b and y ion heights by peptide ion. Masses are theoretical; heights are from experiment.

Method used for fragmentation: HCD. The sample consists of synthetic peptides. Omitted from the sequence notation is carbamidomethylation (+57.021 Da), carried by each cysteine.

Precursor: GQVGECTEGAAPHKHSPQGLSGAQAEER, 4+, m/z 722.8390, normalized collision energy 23
(175.119,70) = y1
(186.087,4844) = b2
(285.156,1697) = b3
(304.162,181) = y2
(316.654,104) = y5^2+
(342.177,172) = b4
(380.683,94) = y7^2+
(424.199,89) = y8^2+
(433.204,133) = y3
(471.220,144) = b5
(504.241,222) = y4
(610.306,139) = y17^3+
(621.807,262) = y12^2+
(632.300,285) = y5
(676.672,105) = y20^3+
(681.322,194) = b20^3+
(703.337,101) = y6
(710.332,320) = b21^3+
(711.825,100) = b14^2+
(729.340,119) = b22^3+
(753.368,515) = y22^3+
(760.358,324) = y7
(806.712,1346) = y23^3+
(847.390,450) = y8
(849.726,837) = y24^3+
(868.733,10000) = y25^3+
(901.756,7427) = y26^3+
(914.956,377) = y17^2+
(1014.504,140) = y20^2+
(1017.496,120) = y10

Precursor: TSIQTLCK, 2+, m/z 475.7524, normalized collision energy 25
(147.113,5435) = y1
(189.087,4917) = b2
(302.171,699) = b3
(307.143,2423) = y2
(381.713,3960) = y6^2+
(420.228,1318) = y3
(425.229,353) = y7^2+
(430.230,1162) = b4
(521.275,6177) = y4
(649.334,10000) = y5
(762.418,8384) = y6
(849.450,3613) = y7

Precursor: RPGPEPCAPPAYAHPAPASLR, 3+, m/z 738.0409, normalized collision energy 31
(175.119,571) = y1
(254.161,226) = b2
(272.166,201) = y5^2+
(356.211,255) = y7^2+
(375.235,72) = y3
(397.684,177) = b7^2+
(424.741,942) = y8^2+
(433.203,400) = b8^2+
(460.259,121) = y9^2+
(481.729,1035) = b9^2+
(530.256,467) = b10^2+
(537.278,422) = b5
(541.791,134) = y10^2+
(543.325,1003) = y5
(565.774,1191) = b11^2+
(614.362,640) = y6
(625.836,159) = y12^2+
(647.306,681) = b12^2+
(674.362,779) = y13^2+
(682.824,723) = b13^2+
(711.415,10000) = y7
(751.354,1033) = b14^2+
(794.361,261) = b7
(799.880,73) = b15^2+
(835.399,225) = b16^2+
(838.422,308) = y16^2+
(848.474,1101) = y8
(865.398,1820) = b8
(919.511,632) = y9
(951.470,213) = y18^2+
(962.451,86) = b9
(962.960,104) = b19^2+
(1028.507,149) = y20^2+
(1082.574,361) = y10
(1130.541,779) = b11
(1153.611,218) = y11
(1250.664,516) = y12
(1293.604,403) = b12
(1364.642,2595) = b13
(1501.700,179) = b14

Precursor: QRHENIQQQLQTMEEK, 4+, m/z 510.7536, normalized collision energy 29
(147.113,963) = y1
(276.155,1812) = y2
(285.167,498) = b2
(302.823,261) = b7^3+
(319.147,538) = y5^2+
(333.159,2310) = b5^2+
(345.509,1725) = b8^3+
(388.195,1145) = b9^3+
(389.701,4294) = b6^2+
(405.198,1963) = y3
(422.226,232) = b3
(425.890,143) = b10^3+
(453.731,9702) = b7^2+
(502.259,780) = b12^3+
(517.760,10000) = b8^2+
(536.238,2708) = y4
(551.268,665) = b4
(581.789,7842) = b9^2+
(637.286,7446) = y5
(665.311,1049) = b5
(702.361,168) = b11^2+
(765.345,5684) = y6
(778.395,1893) = b6
(878.420,2140) = y14^2+
(878.429,2140) = y7
(906.454,1259) = b7
(1034.513,666) = b8

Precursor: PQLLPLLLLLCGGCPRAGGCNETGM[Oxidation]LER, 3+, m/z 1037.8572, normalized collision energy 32
(175.119,1412) = y1
(226.119,7461) = b2
(339.203,10000) = b3
(452.287,2827) = b4
(549.340,355) = b5
(662.424,188) = b6
(775.508,287) = b7
(888.592,168) = b8
(919.391,264) = y17^2+
(999.406,309) = y18^2+
(1055.948,546) = y19^2+
(1112.490,656) = y20^2+
(1169.032,508) = y21^2+
(1225.574,551) = y22^2+
(1330.642,4326) = y24^2+
(1387.184,559) = y25^2+

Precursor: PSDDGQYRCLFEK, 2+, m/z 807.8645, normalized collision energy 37
(147.113,8203) = y1
(185.092,4922) = b2
(276.155,4514) = y2
(300.119,4338) = b3
(415.146,6060) = b4
(423.224,4561) = y3
(460.199,862) = b8^2+
(540.214,6602) = b9^2+
(596.756,1825) = b10^2+
(600.226,989) = b6
(600.795,3052) = y9^2+
(658.309,1322) = y10^2+
(696.339,1299) = y5
(715.822,616) = y11^2+
(759.338,2502) = y12^2+
(852.440,1676) = y6
(919.390,1731) = b8
(1015.503,4580) = y7
(1079.421,2236) = b9
(1143.562,1263) = y8
(1192.505,2003) = b10
(1200.583,10000) = y9
(1315.610,4314) = y10
(1339.574,2341) = b11
(1430.637,4043) = y11
(1468.616,2163) = b12
(1517.669,6963) = y12

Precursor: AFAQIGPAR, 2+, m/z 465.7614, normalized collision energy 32
(175.119,1293) = y1
(200.619,273) = y4^2+
(219.113,6333) = b2
(246.156,238) = y2
(257.161,42) = y5^2+
(290.150,1301) = b3
(321.190,197) = y6^2+
(343.209,1337) = y3
(356.709,99) = y7^2+
(400.230,10000) = y4
(418.208,874) = b4
(430.243,54) = y8^2+
(513.314,7856) = y5
(641.373,3909) = y6
(712.410,8628) = y7
(859.478,215) = y8

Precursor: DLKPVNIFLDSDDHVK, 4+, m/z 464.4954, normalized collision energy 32
(147.113,4346) = y1
(229.118,3340) = b2
(246.181,1056) = y2
(350.667,1757) = y6^2+
(383.240,1953) = y3
(408.180,1730) = y7^2+
(498.267,1414) = y4
(553.334,2175) = b5
(613.294,1108) = y5
(667.377,3450) = b6
(700.326,6406) = y6
(780.461,1599) = b7
(815.353,10000) = y7
(928.437,1714) = y8

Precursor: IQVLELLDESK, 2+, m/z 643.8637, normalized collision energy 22
(147.113,119) = y1
(234.145,352) = y2
(242.150,7017) = b2
(341.218,2974) = b3
(363.187,215) = y3
(454.302,752) = b4
(473.758,31) = y8^2+
(478.214,969) = y4
(523.292,119) = y9^2+
(583.345,503) = b5
(587.322,1099) = y10^2+
(591.298,806) = y5
(696.429,467) = b6
(704.383,1124) = y6
(809.513,381) = b7
(833.425,2394) = y7
(924.540,159) = b8
(946.509,4788) = y8
(1045.578,10000) = y9
(1053.583,194) = b9
(1140.615,42) = b10
(1173.636,460) = y10

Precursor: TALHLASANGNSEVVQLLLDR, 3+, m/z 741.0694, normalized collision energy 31
(173.092,860) = b2
(175.119,3010) = y1
(290.146,1488) = y2
(403.230,3594) = y3
(423.235,1757) = b4
(516.314,4338) = y4
(525.770,465) = b11^2+
(536.319,1954) = b5
(569.286,1242) = b12^2+
(607.356,2827) = b6
(629.398,4666) = y5
(633.807,1125) = b13^2+
(683.341,639) = b14^2+
(694.388,1182) = b7
(757.457,7280) = y6
(765.425,1200) = b8
(856.525,10000) = y7
(879.468,1677) = b9
(936.490,1210) = b10
(955.594,4915) = y8
(1050.533,1375) = b11
(1084.636,1812) = y9
(1137.565,529) = b12
(1171.668,1350) = y10
(1266.607,1711) = b13
(1365.676,1038) = b14